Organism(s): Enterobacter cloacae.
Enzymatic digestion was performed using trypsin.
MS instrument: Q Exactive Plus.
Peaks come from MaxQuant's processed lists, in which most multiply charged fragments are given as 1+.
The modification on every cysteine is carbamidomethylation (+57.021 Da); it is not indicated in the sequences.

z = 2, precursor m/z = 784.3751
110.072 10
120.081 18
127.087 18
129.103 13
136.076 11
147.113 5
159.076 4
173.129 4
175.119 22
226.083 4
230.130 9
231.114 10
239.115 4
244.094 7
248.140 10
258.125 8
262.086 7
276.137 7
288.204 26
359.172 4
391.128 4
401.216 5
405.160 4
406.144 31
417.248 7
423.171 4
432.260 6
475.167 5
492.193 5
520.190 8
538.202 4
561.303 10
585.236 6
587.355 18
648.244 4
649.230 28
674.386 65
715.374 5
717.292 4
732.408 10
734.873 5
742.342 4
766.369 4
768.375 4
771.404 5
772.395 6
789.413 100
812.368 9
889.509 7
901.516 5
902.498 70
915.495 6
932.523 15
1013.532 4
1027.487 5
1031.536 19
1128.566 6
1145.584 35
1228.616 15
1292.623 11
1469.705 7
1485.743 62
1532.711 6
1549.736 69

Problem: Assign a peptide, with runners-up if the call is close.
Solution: QFM(ox)NELN(deam)SGLELR
Confidence: near certain

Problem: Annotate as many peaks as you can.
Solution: y7 at 789.413, y8 at 902.498, y6 at 674.386, y10 at 1145.584, b3-NH3 at 406.144, b5-NH3 at 649.230, y2 at 288.204, y1 at 175.119, y9 at 1031.536, Imm-F at 120.081, y5 at 587.355, y11-CH4SO at 1228.616, y11 at 1292.623, a2 at 248.140, b4-NH3 at 520.190, b2-H2O at 258.125, y3 at 417.248, internal-M(ox)N at 262.086, b2 at 276.137, internal-NE at 244.094, y10-NH3 at 1128.566, y7-H2O at 771.404, b3-CH4SO at 359.172, b5-H2O at 648.244, internal-M(ox)NE at 391.128, internal-NE-H2O at 226.083, y9-H2O at 1013.532, b3-H2O at 405.160, b3 at 423.171, internal-FM(ox)NE at 538.202